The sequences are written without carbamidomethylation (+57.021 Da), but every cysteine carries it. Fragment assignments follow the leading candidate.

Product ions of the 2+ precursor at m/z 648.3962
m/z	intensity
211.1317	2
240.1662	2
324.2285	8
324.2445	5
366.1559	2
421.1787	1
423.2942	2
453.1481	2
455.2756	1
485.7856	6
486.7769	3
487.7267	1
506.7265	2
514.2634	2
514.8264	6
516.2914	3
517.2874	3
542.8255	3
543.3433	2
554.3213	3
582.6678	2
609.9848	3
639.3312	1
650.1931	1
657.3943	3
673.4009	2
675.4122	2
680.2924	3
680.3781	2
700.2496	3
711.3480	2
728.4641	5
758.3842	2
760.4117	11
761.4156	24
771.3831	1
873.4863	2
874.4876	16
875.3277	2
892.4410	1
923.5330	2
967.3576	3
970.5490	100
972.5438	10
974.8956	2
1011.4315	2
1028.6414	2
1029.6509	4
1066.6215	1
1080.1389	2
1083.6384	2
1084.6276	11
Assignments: {"516.2914": "y_5", "760.4117": "y_7", "873.4863": "y_8", "970.5490": "y_9", "485.7856": "y_9^2", "1083.6384": "y_10", "423.2942": "b_4", "1066.6215": "y_10-17", "324.2285": "internal LIP"}
Peptide call: VLIPIIMVNGAR
ID confidence: very likely, 90%
Competing matches: none in contention
Monoisotopic mass: 1294.7795 Da
Mass error: -1.3 ppm
Explained intensity: 46%
Bonds covered: 5 of 11
Protein: Adenylate kinase 9 (Ak9, G3UYQ4)
Position in protein: 1271-1282

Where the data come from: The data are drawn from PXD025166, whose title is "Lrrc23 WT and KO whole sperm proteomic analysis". Taxon: Mus musculus. Recorded for this sample: material: sperm; genotype: wild type; extract: urea lysate, trypsin digest. The proteins were cleaved with trypsin. The peptides were measured on timsTOF Pro.